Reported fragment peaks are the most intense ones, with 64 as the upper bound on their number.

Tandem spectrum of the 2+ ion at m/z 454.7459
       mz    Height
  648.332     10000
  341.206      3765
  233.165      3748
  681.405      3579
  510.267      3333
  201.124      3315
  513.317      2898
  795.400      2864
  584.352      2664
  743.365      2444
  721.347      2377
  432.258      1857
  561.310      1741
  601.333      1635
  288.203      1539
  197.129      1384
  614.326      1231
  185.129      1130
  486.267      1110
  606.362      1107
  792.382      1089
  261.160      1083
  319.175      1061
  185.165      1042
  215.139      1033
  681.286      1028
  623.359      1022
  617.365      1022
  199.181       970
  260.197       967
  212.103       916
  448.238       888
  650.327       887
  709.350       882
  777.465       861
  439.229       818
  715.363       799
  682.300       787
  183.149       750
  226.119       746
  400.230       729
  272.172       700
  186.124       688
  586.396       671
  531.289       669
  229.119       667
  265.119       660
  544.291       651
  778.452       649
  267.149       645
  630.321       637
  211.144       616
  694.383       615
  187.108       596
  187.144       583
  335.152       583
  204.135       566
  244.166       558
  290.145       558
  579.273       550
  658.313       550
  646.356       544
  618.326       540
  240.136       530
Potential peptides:
- LFSELGSR: high
Modifications: none; Calculated monoisotopic mass: 907.4763 Da; Explained intensity: 26%; Bonds covered: 5 of 7; Order taken from the database: G6-R8
Peak assignments:
319.18: y3
432.26: y4
561.31: y5
648.33: y6
795.40: y7
261.16: b2
630.32: y6-H2O
233.17: a2

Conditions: Sampled organism(s): Homo sapiens. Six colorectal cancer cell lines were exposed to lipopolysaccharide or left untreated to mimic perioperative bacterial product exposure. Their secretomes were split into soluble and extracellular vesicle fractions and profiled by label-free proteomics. Conditions of this sample: health: colorectal cancer. Protein cleavage by trypsin. The instrument was Q Exactive, and the fragmentation method was HCD.